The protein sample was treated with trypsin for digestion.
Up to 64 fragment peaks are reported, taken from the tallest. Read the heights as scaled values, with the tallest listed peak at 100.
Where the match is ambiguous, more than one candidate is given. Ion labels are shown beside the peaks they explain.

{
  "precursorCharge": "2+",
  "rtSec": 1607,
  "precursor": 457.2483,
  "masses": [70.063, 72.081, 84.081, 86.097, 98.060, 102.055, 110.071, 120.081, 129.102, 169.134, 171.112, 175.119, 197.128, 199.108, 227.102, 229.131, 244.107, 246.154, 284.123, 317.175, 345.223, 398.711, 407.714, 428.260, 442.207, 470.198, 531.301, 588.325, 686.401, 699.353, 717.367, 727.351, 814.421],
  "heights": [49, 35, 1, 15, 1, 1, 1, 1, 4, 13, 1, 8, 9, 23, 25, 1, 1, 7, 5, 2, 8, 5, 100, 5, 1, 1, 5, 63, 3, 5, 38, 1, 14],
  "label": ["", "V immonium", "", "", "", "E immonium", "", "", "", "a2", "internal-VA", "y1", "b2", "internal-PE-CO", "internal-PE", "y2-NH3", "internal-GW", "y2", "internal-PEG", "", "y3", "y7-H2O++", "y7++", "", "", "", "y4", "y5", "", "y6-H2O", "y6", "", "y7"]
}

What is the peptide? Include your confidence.
VPEGWVAR
Assignment confidence: 0.99

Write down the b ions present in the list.
b2.

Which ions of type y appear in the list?
y1, y2, y3, y4, y5, y6 and y7.

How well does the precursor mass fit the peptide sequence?
The error is +0.3 ppm relative to the theoretical m/z of 457.2482.

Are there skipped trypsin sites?
Missed cleavages: none.